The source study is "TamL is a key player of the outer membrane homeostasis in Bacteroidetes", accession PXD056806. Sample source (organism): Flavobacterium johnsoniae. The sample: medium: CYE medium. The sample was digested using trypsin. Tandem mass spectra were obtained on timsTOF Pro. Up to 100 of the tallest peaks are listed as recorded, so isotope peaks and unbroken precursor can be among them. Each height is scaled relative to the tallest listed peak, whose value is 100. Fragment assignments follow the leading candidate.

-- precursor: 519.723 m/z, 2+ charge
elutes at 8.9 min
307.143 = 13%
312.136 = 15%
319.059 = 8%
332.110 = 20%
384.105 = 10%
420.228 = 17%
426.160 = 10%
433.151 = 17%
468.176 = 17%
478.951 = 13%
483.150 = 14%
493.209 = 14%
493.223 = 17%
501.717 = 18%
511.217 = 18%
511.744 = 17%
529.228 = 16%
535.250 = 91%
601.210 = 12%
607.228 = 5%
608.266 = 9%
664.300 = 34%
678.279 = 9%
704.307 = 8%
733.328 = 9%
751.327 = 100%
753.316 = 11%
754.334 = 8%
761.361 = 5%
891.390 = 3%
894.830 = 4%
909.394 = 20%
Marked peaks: 751.33 [y6], 535.25 [y4], 664.30 [y5], 909.39 [y8], 332.11 [internal SED], 511.22 [precursor-NH3^2+], 420.23 [y3], 307.14 [y2], 601.21 [b6-H2O], 733.33 [y6-H2O], 891.39 [y8-H2O]
Leading candidate: EGTSEDIC[Carbamidomethyl]K - 99%
Calculated mass: 1037.4335 Da
Share of listed intensity explained: 58%
Cleavages seen: 6 of 8
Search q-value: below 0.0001
Protein: Ribosome-recycling factor (frr, A5FMF6)
Protein positions: 148-156
Observed mass: 1037.431 Da